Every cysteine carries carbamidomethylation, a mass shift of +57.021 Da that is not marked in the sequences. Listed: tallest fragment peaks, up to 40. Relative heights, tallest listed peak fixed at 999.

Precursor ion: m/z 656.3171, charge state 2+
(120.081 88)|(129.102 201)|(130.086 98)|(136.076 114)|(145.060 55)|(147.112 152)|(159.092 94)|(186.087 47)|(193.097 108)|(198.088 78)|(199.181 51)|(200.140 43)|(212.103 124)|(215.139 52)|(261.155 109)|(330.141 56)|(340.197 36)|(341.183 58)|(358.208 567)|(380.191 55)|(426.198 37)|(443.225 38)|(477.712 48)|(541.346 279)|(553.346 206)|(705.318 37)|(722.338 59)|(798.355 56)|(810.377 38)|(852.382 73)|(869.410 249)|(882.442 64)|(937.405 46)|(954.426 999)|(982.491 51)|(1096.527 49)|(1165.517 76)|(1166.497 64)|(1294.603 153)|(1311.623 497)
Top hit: GSANIFNLDPNK, carrying a sodium ion in place of a proton (+21.982 Da) at an undetermined site (prob. 90%)
Protein's organism: Flavobacterium johnsoniae; Observed mass: 1310.620 Da
Assignments: 954.43 -> b9+ | 358.21 -> y3+ | 1311.62 -> p+ | 869.41 -> y7+ | 129.10 -> y1-H2O+ | 147.11 -> y1+ | 212.10 -> int PN | 261.16 -> y2+ | 130.09 -> y1-NH3+ | 120.08 -> imm F | 198.09 -> b3-H2O+ | 1165.52 -> b11+ | 852.38 -> y7-NH3+ | 722.34 -> y6+ | 341.18 -> y3-NH3+ | 330.14 -> b4+ | 145.06 -> b2+ | 982.49 -> y8+ | 1096.53 -> y9+ | 186.09 -> int AN | 937.41 -> b9-NH3+ | 443.23 -> b5+ | 705.32 -> y6-NH3+ | 426.20 -> b5-NH3+ | 340.20 -> y3-H2O+

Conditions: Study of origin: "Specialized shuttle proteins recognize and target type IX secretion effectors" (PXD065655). Organism(s): Flavobacterium johnsoniae. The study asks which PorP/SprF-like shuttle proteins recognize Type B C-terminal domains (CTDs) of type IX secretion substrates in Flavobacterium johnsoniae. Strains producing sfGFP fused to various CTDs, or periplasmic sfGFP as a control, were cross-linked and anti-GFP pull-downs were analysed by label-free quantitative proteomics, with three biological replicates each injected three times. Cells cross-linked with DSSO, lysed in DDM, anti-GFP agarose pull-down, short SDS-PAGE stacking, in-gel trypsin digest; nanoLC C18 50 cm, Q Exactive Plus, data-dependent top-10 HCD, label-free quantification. Sample conditions: strain: CJ1827 (streptomycin-resistant derivative of ATCC 17061); material: cell lysate; medium: Casitone Yeast Extract (CYE); extract: anti-GFP co-immunoprecipitation after DSSO cross-linking. Digestion of the proteins employed trypsin. The experiment used Q Exactive Plus as its mass spectrometer. Charge deconvolution was applied to those fragments whose charge was readable.